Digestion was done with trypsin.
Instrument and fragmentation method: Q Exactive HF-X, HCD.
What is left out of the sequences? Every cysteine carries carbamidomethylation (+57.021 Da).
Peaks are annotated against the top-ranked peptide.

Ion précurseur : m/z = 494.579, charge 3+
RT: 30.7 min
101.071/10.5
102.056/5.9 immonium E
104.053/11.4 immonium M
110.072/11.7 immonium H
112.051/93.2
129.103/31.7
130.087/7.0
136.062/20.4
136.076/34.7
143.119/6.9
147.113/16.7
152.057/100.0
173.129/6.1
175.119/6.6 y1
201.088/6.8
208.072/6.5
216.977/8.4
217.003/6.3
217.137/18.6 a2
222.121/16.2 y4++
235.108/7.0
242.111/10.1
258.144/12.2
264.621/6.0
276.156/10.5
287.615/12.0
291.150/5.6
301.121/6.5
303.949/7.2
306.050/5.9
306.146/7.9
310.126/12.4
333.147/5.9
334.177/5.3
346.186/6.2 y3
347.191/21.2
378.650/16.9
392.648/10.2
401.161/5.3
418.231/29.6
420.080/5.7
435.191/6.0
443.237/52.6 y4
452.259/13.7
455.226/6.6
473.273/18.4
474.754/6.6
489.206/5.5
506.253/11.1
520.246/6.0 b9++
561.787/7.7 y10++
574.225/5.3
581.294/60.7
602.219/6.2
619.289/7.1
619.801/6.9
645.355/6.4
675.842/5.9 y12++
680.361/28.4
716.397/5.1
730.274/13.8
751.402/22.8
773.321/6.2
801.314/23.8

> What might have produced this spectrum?
MLDHEGKEVPGNR - 0.99

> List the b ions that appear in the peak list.
b9.

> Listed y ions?
y1, y3, y4, y10 and y12.